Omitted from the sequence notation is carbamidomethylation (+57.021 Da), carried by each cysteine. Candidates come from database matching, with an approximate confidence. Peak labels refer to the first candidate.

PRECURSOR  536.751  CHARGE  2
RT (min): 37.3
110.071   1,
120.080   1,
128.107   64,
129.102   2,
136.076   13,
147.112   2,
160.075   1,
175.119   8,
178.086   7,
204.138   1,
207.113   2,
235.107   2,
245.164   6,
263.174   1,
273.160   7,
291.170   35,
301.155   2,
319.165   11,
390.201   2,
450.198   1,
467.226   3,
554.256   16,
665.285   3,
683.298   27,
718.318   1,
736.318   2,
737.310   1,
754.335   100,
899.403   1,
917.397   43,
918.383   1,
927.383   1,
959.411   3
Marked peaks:
175.119	y1 +R
467.226	y3 +YE
554.256	y4 +S
683.298	y5 +E
754.335	y6 +A
917.397	y7 +Y
319.165	b2 +[Acetyl]-LY
390.201	b3 +A
450.198	y3-NH3
665.285	y5-H2O
736.318	y6-H2O
737.310	y6-NH3
301.155	b2-H2O
128.107	a1
291.170	a2
207.113	int. YA-CO
235.107	int. YA
136.076	Imm-Y
Likeliest peptide: [Acetyl]-LYAESYER
Conf.: confident
Mods: acetylation on the N-terminus
Calculated monoisotopic mass: 1071.4873 Da
Matched intensity: 90%
From protein: Phosphoglucomutase-like protein 5 (PGM5, Q15124)
Species: Homo sapiens
Observed mass: 1071.487 Da
Residues the ladder does not order: Y6-E7

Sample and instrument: Sampled organism(s): Homo sapiens. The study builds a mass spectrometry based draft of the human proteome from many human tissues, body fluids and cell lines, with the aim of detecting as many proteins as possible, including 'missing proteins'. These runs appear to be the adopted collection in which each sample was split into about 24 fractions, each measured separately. The digest was prepared with trypsin. The method of fragmentation was HCD.